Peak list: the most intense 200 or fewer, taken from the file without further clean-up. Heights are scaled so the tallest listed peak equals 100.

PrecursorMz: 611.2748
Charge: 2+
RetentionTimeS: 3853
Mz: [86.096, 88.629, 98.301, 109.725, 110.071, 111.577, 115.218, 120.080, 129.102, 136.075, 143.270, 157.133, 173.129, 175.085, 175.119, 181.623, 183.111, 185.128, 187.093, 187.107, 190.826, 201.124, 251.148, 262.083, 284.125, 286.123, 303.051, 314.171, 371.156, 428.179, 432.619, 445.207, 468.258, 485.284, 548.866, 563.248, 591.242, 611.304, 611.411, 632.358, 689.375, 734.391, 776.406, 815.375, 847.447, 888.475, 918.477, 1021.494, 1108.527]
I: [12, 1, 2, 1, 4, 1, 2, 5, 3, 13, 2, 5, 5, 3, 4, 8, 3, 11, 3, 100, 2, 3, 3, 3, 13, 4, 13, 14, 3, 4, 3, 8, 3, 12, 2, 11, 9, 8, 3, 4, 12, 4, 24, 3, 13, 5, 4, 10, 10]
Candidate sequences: {"LAEMPADSGYPA": 0.75}
Measured neutral mass: 1220.535 Da
Annotated peaks: 187.11 [y2], 314.17 [b3], 136.08 [immonium Y], 284.13 [PAD internal], 86.10 [immonium L/I], 185.13 [b2], 591.24 [y6-H2O], 445.21 [b4], 157.13 [a2], 428.18 [PADSG internal], 371.16 [PADS internal]

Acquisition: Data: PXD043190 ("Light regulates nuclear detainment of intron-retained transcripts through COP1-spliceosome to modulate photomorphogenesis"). The biological source of the sample is Arabidopsis thaliana. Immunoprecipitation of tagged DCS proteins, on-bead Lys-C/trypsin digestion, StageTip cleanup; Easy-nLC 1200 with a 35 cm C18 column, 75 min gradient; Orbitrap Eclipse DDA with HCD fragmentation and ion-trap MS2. Protease used: trypsin. The data were collected using HCD fragmentation.